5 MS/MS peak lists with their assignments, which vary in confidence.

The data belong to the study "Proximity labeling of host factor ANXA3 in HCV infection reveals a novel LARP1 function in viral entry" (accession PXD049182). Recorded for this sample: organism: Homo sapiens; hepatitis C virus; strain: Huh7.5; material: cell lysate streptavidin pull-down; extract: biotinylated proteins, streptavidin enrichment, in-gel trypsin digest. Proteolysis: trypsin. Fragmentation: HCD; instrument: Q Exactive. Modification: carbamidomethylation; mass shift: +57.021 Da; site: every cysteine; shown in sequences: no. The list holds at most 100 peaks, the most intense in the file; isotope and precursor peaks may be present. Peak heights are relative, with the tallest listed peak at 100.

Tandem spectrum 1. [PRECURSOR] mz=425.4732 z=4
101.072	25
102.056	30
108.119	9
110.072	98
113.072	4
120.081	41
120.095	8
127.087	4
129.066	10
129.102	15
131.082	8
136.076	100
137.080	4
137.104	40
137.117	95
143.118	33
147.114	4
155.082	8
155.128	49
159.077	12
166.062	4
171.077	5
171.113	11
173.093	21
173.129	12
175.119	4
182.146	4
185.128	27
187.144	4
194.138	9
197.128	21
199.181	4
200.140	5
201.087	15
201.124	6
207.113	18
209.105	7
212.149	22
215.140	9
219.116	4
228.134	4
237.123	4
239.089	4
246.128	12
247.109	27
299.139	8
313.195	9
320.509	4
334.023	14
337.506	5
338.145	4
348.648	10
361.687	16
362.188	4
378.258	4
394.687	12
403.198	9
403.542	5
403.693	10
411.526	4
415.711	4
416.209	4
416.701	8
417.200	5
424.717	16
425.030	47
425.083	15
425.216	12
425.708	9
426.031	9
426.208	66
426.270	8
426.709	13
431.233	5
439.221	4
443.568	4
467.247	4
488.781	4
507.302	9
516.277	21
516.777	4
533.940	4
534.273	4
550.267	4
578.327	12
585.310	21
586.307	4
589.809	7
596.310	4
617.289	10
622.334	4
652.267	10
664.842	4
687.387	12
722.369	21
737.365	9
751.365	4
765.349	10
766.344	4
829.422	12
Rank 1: VAEAHENIIHGSGATGK[+8.0142]
Chance of being right: 99%
Other candidates: n/a
Monoisotopic mass: 1697.8576 Da
Mass error: +3.6 ppm
Residues whose order the peaks leave open: E6-I9, G11-G13
Labelled peaks:
110.072: H immonium
137.117: y1-H2O+
155.128: y1+
143.118: a2+
102.056: E immonium
212.149: y2+
585.310: y7+
722.369: y8+
361.687: y8++
171.113: b2+
194.138: y2-H2O+
313.195: y3+
534.273: y16+++ M+1
467.247: y14+++
338.145: EAH internal
439.221: b13+++
362.188: y8++ M+1
664.842: y13++
596.310: y12++
443.568: y13+++
533.940: y16+++

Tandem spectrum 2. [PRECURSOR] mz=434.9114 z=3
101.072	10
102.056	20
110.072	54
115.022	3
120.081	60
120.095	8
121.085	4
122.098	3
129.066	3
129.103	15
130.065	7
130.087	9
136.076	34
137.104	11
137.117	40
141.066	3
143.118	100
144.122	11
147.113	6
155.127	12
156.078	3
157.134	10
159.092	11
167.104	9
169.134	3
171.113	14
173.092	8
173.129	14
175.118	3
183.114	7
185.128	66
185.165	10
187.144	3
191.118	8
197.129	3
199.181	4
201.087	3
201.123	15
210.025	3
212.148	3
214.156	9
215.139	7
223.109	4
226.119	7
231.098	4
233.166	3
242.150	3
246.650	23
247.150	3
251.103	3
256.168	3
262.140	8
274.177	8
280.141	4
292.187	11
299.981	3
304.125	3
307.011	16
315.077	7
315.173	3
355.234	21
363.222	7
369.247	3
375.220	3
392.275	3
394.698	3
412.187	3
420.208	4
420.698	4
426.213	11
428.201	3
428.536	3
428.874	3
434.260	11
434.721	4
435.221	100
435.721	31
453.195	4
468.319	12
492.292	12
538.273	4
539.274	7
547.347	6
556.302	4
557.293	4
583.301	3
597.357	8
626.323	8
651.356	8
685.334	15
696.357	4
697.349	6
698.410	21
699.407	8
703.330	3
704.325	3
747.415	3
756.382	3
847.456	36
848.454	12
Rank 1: K[+8.0142]SNFAEALAAHK[+8.0142]
Chance of being right: 35%
Other candidates: n/a
Labelled peaks:
120.081: F immonium
110.072: H immonium
137.117: y1-H2O+
102.056: E immonium
685.334: b6+
155.127: y1+
292.187: y2+
274.177: y5++
539.274: b5-NH3+
363.222: y3+
547.347: y5+
121.085: F immonium M+1
556.302: b5+
747.415: y7+
756.382: b7+

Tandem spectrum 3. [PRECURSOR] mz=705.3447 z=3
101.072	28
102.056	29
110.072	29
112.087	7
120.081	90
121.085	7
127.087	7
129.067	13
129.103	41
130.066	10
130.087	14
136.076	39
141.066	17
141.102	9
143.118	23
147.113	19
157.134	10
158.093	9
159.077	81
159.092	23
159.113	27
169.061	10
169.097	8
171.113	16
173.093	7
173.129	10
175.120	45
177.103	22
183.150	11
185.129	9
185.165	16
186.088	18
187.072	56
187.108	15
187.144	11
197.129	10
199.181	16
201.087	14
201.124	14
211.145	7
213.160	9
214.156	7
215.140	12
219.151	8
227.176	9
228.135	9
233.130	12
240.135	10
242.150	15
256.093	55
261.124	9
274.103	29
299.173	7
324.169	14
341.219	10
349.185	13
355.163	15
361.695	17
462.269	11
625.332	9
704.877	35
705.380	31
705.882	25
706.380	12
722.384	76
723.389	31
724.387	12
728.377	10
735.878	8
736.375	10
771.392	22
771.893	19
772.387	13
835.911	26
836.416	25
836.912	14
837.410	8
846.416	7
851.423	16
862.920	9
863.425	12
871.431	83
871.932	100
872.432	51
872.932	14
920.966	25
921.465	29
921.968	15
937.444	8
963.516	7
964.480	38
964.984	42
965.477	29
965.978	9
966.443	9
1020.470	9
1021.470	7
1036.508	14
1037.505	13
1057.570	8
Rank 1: not identified

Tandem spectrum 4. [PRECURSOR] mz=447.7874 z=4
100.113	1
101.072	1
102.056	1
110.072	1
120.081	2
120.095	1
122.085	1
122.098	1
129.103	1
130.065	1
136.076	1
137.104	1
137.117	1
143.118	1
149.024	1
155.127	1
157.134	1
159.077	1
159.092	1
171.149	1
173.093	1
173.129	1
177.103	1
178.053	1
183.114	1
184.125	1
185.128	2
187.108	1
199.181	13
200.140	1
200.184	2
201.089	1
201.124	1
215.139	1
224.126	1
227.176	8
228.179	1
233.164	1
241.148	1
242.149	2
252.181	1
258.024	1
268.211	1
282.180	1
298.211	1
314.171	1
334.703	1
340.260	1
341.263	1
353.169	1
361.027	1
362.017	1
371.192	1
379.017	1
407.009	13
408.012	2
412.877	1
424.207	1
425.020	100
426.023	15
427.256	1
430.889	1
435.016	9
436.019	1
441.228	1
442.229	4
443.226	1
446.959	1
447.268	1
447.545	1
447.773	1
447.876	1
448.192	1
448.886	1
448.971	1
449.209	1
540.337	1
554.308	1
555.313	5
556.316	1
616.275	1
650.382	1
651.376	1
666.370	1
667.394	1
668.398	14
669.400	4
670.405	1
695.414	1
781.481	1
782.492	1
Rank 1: ILLLCLCLILLR[+10.0083]VR[+10.0083]
Chance of being right: 60%
Other candidates: n/a
Labelled peaks:
668.398: y10++
199.181: a2+
227.176: b2+
200.184: a2+ M+1
185.128: y1+
781.481: y12++
228.179: b2+ M+1
340.260: b3+
341.263: b3+ M+1

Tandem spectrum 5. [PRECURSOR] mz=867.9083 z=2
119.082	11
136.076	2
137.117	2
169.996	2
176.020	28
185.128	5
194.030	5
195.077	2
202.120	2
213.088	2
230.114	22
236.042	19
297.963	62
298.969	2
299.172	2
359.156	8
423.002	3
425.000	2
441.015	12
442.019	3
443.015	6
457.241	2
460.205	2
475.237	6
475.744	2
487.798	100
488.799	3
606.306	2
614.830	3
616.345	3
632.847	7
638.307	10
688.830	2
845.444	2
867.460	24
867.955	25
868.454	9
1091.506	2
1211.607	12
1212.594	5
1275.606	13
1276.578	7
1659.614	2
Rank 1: TQETPSAQM[+15.9949]EGFLNR[+10.0083]
Chance of being right: 99%
Other candidates: n/a
Monoisotopic mass: 1733.7918 Da
Mass error: +5.9 ppm
Residues whose order the peaks leave open: T1-Q2, P5-E10, G11-L13
Labelled peaks:
230.114: b2+
1275.606: y11+
1211.607: y11-CH4SO+
638.307: y11++
359.156: b3+
185.128: y1+
616.345: y5+
299.172: y2+
213.088: b2-NH3+
460.205: b4+
606.306: y11-CH4SO++
688.830: y12++
202.120: a2+